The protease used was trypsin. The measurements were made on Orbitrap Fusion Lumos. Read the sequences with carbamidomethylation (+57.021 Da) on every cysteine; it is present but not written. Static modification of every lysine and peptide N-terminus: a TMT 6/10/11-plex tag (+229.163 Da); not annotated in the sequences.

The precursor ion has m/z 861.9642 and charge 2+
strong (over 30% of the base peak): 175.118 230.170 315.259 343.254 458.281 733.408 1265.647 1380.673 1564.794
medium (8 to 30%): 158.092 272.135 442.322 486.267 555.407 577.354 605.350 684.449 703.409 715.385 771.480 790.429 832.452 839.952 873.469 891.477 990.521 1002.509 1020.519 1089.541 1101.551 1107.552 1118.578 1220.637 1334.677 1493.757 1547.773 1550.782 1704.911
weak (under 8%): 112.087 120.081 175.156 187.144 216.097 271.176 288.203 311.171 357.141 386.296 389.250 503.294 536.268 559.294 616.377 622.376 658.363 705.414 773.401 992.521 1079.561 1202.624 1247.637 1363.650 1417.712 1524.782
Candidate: LDFQGTESLNTLR (almost certain)
Modified residues: only the fixed ones; Elemental formula: C72[13C]4H124N19[15N]O25; Matched intensity: 80%; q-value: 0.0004; Observed mass: 1721.914 Da; Order not shown by the fragments: none
Peaks accounted for:
- R-NH3 immonium, 112.087
- F immonium, 120.081
- y(1)-NH3, 158.092
- y(1), 175.118
- int(NT), 216.097
- cleaved tag, 230.170
- y(2)-NH3, 271.176
- y(2), 288.203
- a(1), 315.259
- b(1), 343.254
- y(3), 389.250
- b(2), 458.281
- y(4)-NH3, 486.267
- y(4), 503.294
- a(3), 577.354
- b(3), 605.350
- y(5), 616.377
- y(6), 703.409
- a(4), 705.414
- b(4), 733.408
- b(5)-NH3, 773.401
- b(5), 790.429
- y(7), 832.452
- b(6)-H2O, 873.469
- b(6), 891.477
- y(9), 990.521
- a(7), 992.521
- b(7)-H2O, 1002.509
- b(7), 1020.519
- a(8), 1079.561
- b(8)-H2O, 1089.541
- y(10)-NH3, 1101.551
- b(8), 1107.552
- y(10), 1118.578
- b(9)-H2O, 1202.624
- b(9), 1220.637
- y(11)-H2O, 1247.637
- y(11), 1265.647
- b(10), 1334.677
- y(12)-NH3, 1363.650
- y(12), 1380.673
- b(11)-H2O, 1417.712